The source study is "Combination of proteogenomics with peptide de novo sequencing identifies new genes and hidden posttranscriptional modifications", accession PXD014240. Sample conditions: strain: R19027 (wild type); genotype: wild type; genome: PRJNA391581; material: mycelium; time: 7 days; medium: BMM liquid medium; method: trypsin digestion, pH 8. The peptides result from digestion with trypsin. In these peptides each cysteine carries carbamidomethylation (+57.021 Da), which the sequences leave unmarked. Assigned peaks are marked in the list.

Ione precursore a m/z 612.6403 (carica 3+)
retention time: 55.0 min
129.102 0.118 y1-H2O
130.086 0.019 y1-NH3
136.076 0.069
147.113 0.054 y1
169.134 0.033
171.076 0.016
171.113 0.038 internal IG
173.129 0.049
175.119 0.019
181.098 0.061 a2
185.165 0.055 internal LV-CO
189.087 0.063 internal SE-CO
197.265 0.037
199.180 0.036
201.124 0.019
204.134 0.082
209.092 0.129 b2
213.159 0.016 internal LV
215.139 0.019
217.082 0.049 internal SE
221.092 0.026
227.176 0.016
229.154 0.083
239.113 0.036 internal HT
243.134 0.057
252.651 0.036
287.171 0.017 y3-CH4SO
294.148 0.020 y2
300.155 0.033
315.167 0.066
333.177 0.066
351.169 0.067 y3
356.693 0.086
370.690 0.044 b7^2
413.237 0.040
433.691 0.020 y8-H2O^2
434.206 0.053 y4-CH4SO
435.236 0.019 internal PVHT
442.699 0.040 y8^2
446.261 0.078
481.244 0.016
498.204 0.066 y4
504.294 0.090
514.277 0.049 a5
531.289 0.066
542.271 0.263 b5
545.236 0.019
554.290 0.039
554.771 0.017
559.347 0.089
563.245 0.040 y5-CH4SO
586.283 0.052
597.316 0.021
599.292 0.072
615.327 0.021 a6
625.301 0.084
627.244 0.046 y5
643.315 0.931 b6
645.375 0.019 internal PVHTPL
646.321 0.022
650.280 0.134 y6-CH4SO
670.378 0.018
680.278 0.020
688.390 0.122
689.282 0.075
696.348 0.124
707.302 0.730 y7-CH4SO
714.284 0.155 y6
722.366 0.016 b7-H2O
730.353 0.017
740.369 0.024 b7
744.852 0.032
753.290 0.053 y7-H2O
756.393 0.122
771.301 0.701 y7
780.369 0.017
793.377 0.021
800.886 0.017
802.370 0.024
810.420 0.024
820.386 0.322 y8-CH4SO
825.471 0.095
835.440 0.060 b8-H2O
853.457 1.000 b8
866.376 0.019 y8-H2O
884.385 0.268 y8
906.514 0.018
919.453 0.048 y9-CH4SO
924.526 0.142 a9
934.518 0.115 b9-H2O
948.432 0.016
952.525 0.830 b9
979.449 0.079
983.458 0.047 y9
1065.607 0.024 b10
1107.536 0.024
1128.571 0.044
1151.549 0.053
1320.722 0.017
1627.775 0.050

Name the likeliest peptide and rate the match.
  (pyro)-QPPVHTPLVIGSEM(ox)GM(ox)K (very strong)
Further peaks fit a co-eluting peptide: YGVEDKLSHVSTGGGASLELLEGK/4 at m/z 612.32, with y2 204.134, b2 221.092, y3 333.177, y4 446.261, y5 559.347, y6 688.390, b10 1128.571